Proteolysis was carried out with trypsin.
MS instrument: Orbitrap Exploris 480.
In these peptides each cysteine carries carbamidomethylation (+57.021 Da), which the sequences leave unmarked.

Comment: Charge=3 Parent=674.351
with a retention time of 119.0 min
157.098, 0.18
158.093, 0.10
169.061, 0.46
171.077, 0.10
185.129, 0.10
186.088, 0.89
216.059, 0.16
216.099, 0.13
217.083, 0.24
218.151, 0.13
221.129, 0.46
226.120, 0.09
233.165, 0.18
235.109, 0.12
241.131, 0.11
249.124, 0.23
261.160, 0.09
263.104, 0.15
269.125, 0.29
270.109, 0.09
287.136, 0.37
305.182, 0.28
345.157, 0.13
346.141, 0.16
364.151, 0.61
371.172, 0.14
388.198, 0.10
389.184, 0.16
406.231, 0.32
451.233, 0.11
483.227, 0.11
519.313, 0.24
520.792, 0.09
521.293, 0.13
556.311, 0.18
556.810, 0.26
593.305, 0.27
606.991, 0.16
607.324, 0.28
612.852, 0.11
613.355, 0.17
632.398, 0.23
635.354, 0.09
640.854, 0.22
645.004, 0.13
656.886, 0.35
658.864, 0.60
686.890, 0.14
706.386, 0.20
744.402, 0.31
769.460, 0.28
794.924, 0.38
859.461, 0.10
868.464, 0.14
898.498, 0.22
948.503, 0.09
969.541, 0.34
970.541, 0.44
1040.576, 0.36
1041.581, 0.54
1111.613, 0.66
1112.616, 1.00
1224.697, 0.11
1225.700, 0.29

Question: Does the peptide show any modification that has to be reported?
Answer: Negative.

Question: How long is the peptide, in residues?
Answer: Its length is 19 residues.

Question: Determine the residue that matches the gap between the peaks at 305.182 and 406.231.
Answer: The interval measures 101.049 and matches threonine (T), residue mass 101.048.

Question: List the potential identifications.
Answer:
1. ANTFTDFIAAAEHLITSAK: near certain, 99%

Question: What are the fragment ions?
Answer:
  218.151 y2
  305.182 y3
  406.231 y4
  519.313 y5
  632.398 y6
  769.460 y7
  898.498 y8
  969.541 y9
  1040.576 y10
  520.792 y10^2
  1111.613 y11
  556.311 y11^2
  1224.697 y12
  612.852 y12^2
  186.088 b2
  287.136 b3
  169.061 b2-NH3
  269.125 b3-H2O
  270.109 b3-NH3
  158.093 a2
  346.141 int. FTD-H2O
  364.151 int. FTD
  451.233 int. AEHL